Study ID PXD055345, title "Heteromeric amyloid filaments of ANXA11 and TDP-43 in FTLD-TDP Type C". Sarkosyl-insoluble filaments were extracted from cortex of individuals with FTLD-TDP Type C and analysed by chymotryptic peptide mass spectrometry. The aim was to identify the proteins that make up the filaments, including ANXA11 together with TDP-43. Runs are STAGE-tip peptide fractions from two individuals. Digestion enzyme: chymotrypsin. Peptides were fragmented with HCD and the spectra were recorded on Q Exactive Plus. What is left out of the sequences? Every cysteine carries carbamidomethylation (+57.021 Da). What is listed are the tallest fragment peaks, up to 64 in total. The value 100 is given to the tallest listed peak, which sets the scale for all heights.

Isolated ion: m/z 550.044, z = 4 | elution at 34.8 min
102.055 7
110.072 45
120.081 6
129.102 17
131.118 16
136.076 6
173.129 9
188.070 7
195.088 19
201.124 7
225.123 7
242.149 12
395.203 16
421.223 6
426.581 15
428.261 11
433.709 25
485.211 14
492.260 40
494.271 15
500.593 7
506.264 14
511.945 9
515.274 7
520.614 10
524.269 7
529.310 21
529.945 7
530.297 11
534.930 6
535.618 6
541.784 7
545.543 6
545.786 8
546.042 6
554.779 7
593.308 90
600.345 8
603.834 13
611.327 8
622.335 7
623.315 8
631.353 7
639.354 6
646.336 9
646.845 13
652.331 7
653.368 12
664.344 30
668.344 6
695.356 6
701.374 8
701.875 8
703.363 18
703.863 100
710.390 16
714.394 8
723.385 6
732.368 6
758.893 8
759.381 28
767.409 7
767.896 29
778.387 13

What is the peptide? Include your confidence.
- HGTVVEGRKIEVNNATARVM(ox)	0.99

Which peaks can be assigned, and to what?
immonium E at 102.06 | immonium H at 110.07 | b2+ at 195.09 | y2-CH4SO+ at 201.12 | b4+ at 395.20 | y3+ at 421.22 | y4-CH4SO+ at 428.26 | y4+ at 492.26 | b5+ at 494.27 | b14+++ at 511.95 | y5-CH4SO+ at 529.31 | b15+++ at 535.62 | p-H2O++++ at 545.54 | p-NH3++++ at 545.79 | p-NH3++++ 13C at 546.04 | y5+ at 593.31 | y6-CH4SO+ at 600.35 | b11++ at 603.83 | b6+ at 623.32 | y6-H2O+ at 646.34 | b12++ at 653.37 | y6+ at 664.34 | b13-NH3++ at 701.88 | b13++ at 710.39 | y7-CH4SO+ at 714.39 | b14-NH3++ at 758.89 | b14++ at 767.41 | y7+ at 778.39

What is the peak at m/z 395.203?
m/z 395.203 is identified as b4+, representing the first 4 residues (HGTV), charge 1+.

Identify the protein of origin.
RNA binding protein fox-1 homolog 1 (RBFOX1, Q9NWB1), residues 177 to 196; it is shared, with other genes numbering 1.

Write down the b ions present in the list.
b2, b4, b5, b6, b11, b12, b13, b14 and b15.